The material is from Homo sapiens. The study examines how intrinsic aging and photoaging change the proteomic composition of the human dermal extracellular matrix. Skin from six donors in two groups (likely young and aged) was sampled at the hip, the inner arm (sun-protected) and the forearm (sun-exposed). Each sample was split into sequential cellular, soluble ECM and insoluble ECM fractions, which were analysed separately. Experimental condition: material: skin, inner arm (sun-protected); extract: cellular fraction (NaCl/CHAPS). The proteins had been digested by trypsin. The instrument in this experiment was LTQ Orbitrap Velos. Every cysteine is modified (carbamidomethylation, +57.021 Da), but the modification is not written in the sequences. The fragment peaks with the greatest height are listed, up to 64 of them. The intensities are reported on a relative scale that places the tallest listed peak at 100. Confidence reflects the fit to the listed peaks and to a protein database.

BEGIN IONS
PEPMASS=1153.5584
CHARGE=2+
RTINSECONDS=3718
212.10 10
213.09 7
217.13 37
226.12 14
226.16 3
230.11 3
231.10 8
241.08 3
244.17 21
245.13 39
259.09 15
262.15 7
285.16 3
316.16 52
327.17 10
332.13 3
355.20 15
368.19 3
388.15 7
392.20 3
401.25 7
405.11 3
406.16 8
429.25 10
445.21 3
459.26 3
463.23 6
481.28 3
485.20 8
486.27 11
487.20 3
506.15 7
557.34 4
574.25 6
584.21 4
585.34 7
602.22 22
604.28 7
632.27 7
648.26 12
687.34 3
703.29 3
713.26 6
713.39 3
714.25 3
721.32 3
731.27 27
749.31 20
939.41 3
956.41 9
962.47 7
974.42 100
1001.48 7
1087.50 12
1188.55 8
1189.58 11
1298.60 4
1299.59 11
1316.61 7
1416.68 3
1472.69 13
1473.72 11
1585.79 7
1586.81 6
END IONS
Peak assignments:
| m/z | ion |
|---|---|
| 244.17 | y2 +PK |
| 648.26 | y5 +CDE |
| 749.31 | y6 +T |
| 974.42 | y8 +PQ |
| 1087.50 | y9 +L |
| 1188.55 | y10 +T |
| 1316.61 | y11 +Q |
| 1472.69 | y13 +GV |
| 1585.79 | y14 +L |
| 259.09 | b2 +EE |
| 406.16 | b3 +F |
| 721.32 | b6 +PFA |
| 226.16 | y2-H2O |
| 355.20 | y3-H2O |
| 956.41 | y8-H2O |
| 1298.60 | y11-H2O |
| 1299.59 | y11-NH3 |
| 241.08 | b2-H2O |
| 388.15 | b3-H2O |
| 485.20 | b4-H2O |
| 632.27 | b5-H2O |
| 231.10 | a2 |
| 212.10 | internal-QT-H2O |
| 217.13 | internal-FP-CO |
| 226.12 | internal-PQ |
| 230.11 | internal-QT |
| 245.13 | internal-FP |
| 285.16 | internal-GVQ |
| 316.16 | internal-PFA |
| 327.17 | internal-PQT |
| 392.20 | internal-FPF |
| 405.11 | internal-CDE |
| 429.25 | internal-PFAL |
| 463.23 | internal-FPFA |
| 486.27 | internal-PFALG |
| 487.20 | internal-PQTC |
| 506.15 | internal-TCDE |
| 585.34 | internal-PFALGV |
| 602.22 | internal-PQTCD |
| 731.27 | internal-PQTCDE |
Proposed peptides: {"EEFPFALGVQTLPQTCDEPK": "99%"}
PTMs: only the fixed ones; Elemental formula: C103H156N24O34S; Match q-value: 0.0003; Protein's organism: Homo sapiens; Measured neutral mass: 2305.102 Da